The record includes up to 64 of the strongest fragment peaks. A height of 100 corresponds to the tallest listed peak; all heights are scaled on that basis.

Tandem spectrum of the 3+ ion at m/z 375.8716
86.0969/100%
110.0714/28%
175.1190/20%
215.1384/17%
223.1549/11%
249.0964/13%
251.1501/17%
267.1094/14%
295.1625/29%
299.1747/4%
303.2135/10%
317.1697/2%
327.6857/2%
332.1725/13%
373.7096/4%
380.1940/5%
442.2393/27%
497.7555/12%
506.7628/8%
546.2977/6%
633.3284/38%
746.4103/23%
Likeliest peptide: IEHLSGGEKR
Est. probability: 99%
Close rivals: n/a
Mass error: -0.8 ppm | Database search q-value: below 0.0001 | Taxon: Pseudomonas putida | Order not fixed by the main ion series: G6-E8
Peak labels: imm(L/I) (86.0969) | imm(H) (110.0714) | y1 (175.1190) | a2 (215.1384) | internal HL-CO (223.1549) | internal EH-H2O (249.0964) | internal HL (251.1501) | internal EH (267.1094) | y8^3 (295.1625) | y2 (303.2135) | y6^2 (317.1697) | y7^2 (373.7096) | b3 (380.1940) | y8^2 (442.2393) | y9-H2O^2 (497.7555) | y9^2 (506.7628) | y5 (546.2977) | y6 (633.3284) | y7 (746.4103)

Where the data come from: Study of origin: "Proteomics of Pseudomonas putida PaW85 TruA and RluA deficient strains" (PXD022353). The biological source of the sample is Pseudomonas putida KT2440. Sample conditions: strain: PaW85 (KT2440 isogenic); material: whole cells; genotype: wild type; medium: M9 glucose + casamino acids; time: mid-log phase. The proteins underwent trypsin digestion. The peptides were measured on LTQ Orbitrap XL.